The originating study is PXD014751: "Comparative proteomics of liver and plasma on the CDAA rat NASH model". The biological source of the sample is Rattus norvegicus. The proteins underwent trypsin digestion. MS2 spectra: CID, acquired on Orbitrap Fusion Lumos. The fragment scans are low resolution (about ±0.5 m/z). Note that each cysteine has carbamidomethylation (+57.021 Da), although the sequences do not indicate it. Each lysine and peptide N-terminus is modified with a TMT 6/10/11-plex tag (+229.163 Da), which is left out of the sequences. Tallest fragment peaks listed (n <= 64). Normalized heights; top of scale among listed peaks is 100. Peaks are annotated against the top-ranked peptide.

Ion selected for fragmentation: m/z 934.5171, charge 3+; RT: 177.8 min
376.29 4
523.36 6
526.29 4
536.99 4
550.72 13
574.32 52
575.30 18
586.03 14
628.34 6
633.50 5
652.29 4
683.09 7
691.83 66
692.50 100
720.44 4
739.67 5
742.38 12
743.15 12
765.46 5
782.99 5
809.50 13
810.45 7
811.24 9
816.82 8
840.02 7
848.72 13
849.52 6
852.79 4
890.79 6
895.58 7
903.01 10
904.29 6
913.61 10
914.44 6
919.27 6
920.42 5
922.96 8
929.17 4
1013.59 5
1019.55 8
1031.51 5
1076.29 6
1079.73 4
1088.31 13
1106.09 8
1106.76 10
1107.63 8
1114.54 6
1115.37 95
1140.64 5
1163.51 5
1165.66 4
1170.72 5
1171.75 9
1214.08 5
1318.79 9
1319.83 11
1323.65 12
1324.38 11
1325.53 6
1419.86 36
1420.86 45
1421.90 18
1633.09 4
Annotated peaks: {"376.29": "y(1)", "523.36": "y(2)", "652.29": "y(3)", "765.46": "y(4)", "1106.76": "y(7)", "1318.79": "y(9)", "1419.86": "y(10)", "574.32": "b(3)", "742.38": "b(5)", "550.72": "b(6)(2+)", "1170.72": "b(7)", "586.03": "b(7)(2+)", "691.83": "b(9)(2+)", "848.72": "b(12)(2+)", "683.09": "b(9)-H2O(2+)", "1106.09": "y(16)-NH3(2+) or y(16)-H2O(2+)", "575.30": "b(3)+i", "1107.63": "y(7)+i"}
Possible identities:
1. TQDPAKAPN(deam)TPDVLEIEFK (70%)
2. TQ(deam)DPAKAPNTPDVLEIEFK (15%)
The site of the modification is ambiguous.